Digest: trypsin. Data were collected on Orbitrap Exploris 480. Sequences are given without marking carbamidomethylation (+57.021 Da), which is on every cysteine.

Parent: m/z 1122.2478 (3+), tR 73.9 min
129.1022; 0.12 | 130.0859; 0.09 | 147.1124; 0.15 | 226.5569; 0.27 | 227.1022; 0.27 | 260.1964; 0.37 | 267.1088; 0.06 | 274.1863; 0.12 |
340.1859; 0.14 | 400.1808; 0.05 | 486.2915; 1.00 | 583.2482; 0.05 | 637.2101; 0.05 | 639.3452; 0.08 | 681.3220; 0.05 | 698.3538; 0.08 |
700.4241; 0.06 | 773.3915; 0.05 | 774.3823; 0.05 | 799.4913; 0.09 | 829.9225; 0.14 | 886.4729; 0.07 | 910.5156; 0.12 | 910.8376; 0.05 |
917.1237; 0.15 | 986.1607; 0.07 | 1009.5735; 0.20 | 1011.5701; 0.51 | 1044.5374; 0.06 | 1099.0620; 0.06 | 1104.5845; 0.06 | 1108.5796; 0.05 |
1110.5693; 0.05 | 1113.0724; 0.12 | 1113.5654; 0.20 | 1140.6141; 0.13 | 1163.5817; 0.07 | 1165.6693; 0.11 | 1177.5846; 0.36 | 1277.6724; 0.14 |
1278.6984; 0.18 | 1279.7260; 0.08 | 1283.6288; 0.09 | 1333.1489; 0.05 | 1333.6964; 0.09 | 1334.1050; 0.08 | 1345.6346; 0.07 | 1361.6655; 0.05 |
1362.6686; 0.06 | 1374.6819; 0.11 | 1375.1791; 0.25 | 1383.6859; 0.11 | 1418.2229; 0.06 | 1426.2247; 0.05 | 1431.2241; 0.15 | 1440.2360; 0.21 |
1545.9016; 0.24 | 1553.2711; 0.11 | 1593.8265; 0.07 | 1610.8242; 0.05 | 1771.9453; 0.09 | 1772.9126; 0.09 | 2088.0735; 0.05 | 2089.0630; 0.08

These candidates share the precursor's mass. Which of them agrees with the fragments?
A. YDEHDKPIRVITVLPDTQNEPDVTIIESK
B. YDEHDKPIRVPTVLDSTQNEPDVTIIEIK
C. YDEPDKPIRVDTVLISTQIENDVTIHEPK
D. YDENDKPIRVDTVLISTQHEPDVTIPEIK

D, sequence YDENDKPIRVDTVLISTQHEPDVTIPEIK. How many b and y ions match? 1 for A, 3 for B, 2 for C and 25 for D.

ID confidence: secure, 99%
Peak labels: 129.10 y1-H2O, 130.09 y1-NH3, 147.11 y1, 227.10 internal EP, 260.20 y2, 267.11 internal HE, 340.19 internal IPE, 486.29 y4, 637.21 b5, 639.35 y11²⁺, 700.42 y6, 773.39 b13²⁺, 799.49 y7, 829.92 b14²⁺, 886.47 b15²⁺, 1011.57 y9, 1044.54 b18²⁺, 1108.58 y20-H2O²⁺, 1113.07 b19²⁺, 1113.57 b19²⁺+i, 1140.61 y10, 1177.58 b20²⁺, 1277.67 y11, 1283.63 b22²⁺, 1333.15 b23²⁺, 1345.63 b11, 1374.68 b24-H2O²⁺, 1375.18 b24-NH3²⁺, 1383.69 b24²⁺, 1431.22 b25-H2O²⁺, 1440.24 b25²⁺, 1553.27 b27²⁺, 1593.83 y14, 1771.95 b15, 2088.07 b18, 2089.06 b18+i